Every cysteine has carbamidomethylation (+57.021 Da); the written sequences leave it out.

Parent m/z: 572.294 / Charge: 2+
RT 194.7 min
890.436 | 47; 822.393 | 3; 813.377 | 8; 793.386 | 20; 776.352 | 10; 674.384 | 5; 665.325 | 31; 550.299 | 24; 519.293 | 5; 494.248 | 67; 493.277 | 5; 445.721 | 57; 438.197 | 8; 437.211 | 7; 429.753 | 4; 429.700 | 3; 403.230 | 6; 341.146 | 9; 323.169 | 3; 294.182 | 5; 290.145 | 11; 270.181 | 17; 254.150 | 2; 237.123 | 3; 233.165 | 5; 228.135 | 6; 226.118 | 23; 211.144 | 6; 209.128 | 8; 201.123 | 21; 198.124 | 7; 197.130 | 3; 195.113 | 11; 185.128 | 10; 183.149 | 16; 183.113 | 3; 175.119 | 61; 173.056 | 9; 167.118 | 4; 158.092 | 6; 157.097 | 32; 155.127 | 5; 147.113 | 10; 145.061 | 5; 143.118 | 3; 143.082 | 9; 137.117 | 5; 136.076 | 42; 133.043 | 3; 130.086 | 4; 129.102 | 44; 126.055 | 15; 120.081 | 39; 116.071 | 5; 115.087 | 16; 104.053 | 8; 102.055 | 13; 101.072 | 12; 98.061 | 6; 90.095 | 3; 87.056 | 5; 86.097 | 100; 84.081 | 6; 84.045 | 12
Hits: {"(+43.01)-LPPQDFLDR": "99%"}
Mods: carbamylation on the N-terminus
Calculated monoisotopic mass: 1142.5720 Da
Cleavages seen: 8 of 8
From protein: Cytoskeleton-associated protein 4 (CKAP4, Q07065)
Taxon: Homo sapiens
Observed mass: 1142.573 Da
Stretches of unproven order: none
Ion assignments:
890.436 | 47 y7; 822.393 | 3 unassigned; 813.377 | 8 unassigned; 793.386 | 20 y6; 776.352 | 10 y6-NH3; 674.384 | 5 unassigned; 665.325 | 31 y5; 550.299 | 24 y4; 519.293 | 5 unassigned; 494.248 | 67 y8++; 493.277 | 5 unassigned; 445.721 | 57 y7++; 438.197 | 8 PPQD internal; 437.211 | 7 y7-NH3++; 429.753 | 4 unassigned; 429.700 | 3 unassigned; 403.230 | 6 y3; 341.146 | 9 PQD internal; 323.169 | 3 PPQ internal; 294.182 | 5 unassigned; 290.145 | 11 y2; 270.181 | 17 unassigned; 254.150 | 2 b2; 237.123 | 3 unassigned; 233.165 | 5 unassigned; 228.135 | 6 unassigned; 226.118 | 23 PQ internal; 211.144 | 6 unassigned; 209.128 | 8 unassigned; 201.123 | 21 unassigned; 198.124 | 7 PQ-CO internal; 197.130 | 3 unassigned; 195.113 | 11 PP internal; 185.128 | 10 unassigned; 183.149 | 16 unassigned; 183.113 | 3 unassigned; 175.119 | 61 y1; 173.056 | 9 unassigned; 167.118 | 4 PP-CO internal; 158.092 | 6 y1-NH3; 157.097 | 32 b1; 155.127 | 5 unassigned; 147.113 | 10 unassigned; 145.061 | 5 unassigned; 143.118 | 3 unassigned; 143.082 | 9 unassigned; 137.117 | 5 unassigned; 136.076 | 42 unassigned; 133.043 | 3 unassigned; 130.086 | 4 unassigned; 129.102 | 44 a1; 126.055 | 15 unassigned; 120.081 | 39 Imm-F; 116.071 | 5 unassigned; 115.087 | 16 unassigned; 104.053 | 8 unassigned; 102.055 | 13 unassigned; 101.072 | 12 Imm-Q; 98.061 | 6 unassigned; 90.095 | 3 unassigned; 87.056 | 5 unassigned; 86.097 | 100 Imm-L/I; 84.081 | 6 unassigned; 84.045 | 12 Imm-Q-NH3

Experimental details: The biological material was derived from Homo sapiens. Sample conditions: material: eutopic endometrial stromal cells; method: SILAC spike-in standard, Q Exactive LC-MS/MS. Enzymatic digestion was performed using trypsin. Tandem mass spectra were obtained by HCD.